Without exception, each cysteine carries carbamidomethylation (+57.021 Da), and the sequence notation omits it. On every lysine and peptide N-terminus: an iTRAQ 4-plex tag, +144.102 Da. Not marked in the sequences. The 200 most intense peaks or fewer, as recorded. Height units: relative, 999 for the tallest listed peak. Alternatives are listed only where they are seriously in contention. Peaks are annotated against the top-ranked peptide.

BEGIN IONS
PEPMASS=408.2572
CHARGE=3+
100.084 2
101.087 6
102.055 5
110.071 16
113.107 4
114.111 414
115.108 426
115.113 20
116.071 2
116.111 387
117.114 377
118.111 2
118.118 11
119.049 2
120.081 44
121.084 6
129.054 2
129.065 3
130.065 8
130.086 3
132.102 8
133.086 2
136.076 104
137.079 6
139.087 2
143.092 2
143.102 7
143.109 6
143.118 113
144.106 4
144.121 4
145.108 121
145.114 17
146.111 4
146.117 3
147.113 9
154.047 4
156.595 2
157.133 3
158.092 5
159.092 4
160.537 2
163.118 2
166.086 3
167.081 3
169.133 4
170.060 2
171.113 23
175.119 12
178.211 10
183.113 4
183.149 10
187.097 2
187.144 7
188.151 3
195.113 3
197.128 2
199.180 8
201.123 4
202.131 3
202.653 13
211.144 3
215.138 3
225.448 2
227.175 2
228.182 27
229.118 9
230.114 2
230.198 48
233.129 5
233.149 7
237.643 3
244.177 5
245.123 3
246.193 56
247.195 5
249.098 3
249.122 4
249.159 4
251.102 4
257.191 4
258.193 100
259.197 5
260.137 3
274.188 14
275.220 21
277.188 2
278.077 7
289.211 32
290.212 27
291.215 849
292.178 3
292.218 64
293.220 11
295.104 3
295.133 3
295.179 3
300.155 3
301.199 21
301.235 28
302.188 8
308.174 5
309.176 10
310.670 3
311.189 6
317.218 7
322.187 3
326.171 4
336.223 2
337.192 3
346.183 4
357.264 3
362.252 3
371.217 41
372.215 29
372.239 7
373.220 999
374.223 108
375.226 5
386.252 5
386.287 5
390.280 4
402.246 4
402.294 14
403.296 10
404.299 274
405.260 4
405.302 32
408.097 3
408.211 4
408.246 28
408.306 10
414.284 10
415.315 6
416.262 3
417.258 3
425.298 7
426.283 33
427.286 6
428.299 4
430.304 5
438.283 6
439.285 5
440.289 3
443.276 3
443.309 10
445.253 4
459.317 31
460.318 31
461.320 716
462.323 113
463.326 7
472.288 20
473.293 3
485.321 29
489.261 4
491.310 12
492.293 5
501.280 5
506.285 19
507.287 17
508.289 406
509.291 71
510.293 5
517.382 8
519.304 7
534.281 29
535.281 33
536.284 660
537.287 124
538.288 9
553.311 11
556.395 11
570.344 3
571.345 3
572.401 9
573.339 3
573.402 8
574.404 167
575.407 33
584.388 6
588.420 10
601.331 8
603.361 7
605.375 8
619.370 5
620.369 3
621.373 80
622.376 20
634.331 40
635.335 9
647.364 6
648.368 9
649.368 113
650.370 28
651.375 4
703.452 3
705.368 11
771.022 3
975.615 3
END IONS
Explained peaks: b2 = 373.220 | y1 = 291.215 | y3 = 461.320 | b3 = 536.284 | reporter ion = 115.108 | reporter ion = 114.111 | a3 = 508.289 | reporter ion = 116.111 | reporter ion = 117.114 | y2 = 404.299 | y4 = 574.404 | b3 M+1 = 537.287 | tag ion = 145.108 | int. LG-CO = 143.118 | y3 M+1 = 462.323 | b4 = 649.368 | b2 M+1 = 374.223 | immonium Y = 136.076 | b1 = 258.193 | a4 = 621.373 | a3 M+1 = 509.291 | y1 M+1 = 292.218 | a1 = 230.198 | y4 M+1 = 575.407 | y2 M+1 = 405.302 | b4 M+1 = 650.370 | int. LG = 171.113 | a4 M+1 = 622.376 | reporter ion = 115.113 | y1-NH3 = 274.188 | y2^2+ = 202.653 | y4-H2O = 556.395 | y1 M+2 = 293.220 | reporter ion M+1 = 118.118 | y3-H2O = 443.309 | b3 M+2 = 538.288 | int. IL-CO = 199.180 | y3 M+2 = 463.326 | immonium Y M+1 = 137.079 | b1 M+1 = 259.197 | y2-H2O = 386.287 | a3 M+2 = 510.293 | b2 M+2 = 375.226 | tag ion M+1 = 146.111 | b4 M+2 = 651.375 | int. LG-CO M+1 = 144.121 | int. IL = 227.175
Putative peptide: LDYILGLK, strong, 90%
Modified residues: only the fixed ones; Chemical formula: C53[13C]6H99N11[15N]2O14; Monoisotopic mass: 1221.7576 Da; Bonds covered: 7 of 7; Taxon: Mus musculus

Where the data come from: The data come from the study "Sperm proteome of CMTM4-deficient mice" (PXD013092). The analysed material came from Mus musculus. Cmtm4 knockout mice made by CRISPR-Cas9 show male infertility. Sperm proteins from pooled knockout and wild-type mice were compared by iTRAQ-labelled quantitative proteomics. Pooled sperm proteins reduced with DTT, alkylated with iodoacetamide, trypsin digested overnight, iTRAQ labelled; analysed on a Q Exactive. Sample conditions: material: sperm; itraq mix: Cmtm4 knockout and wild type. Peptides were produced with trypsin as the protease. The data come from Q Exactive.